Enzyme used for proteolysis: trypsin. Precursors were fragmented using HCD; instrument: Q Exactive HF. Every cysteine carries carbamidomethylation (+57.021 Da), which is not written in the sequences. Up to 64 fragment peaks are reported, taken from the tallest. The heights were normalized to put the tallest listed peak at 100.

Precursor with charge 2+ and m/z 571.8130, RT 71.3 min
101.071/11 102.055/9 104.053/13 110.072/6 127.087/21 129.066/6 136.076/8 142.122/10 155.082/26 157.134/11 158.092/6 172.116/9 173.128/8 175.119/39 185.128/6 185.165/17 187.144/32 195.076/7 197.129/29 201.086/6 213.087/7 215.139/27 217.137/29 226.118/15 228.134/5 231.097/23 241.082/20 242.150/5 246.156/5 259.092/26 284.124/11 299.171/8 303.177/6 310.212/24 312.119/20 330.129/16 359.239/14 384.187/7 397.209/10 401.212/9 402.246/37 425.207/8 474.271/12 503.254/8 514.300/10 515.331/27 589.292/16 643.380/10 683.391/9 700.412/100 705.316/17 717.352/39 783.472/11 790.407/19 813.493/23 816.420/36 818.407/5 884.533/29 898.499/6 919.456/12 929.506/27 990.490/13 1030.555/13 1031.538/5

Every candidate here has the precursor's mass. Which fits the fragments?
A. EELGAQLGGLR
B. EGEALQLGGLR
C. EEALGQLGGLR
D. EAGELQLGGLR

(C)
b and y ions matched in the spectrum: 6 for A, 4 for B, 9 for C and 5 for D.

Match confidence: firm
Annotation: Imm-Q 101.071, a1 102.055, y1-NH3 158.092, y1 175.119, int. LGG 228.134, a2 231.097, b2-H2O 241.082, int. ALG 242.150, b2 259.092, int. LGQ 299.171, b3-H2O 312.119, b3 330.129, y4 402.246, b4-H2O 425.207, y5 515.331, y6 643.380, y7-NH3 683.391, y7 700.412, y8 813.493, y9 884.533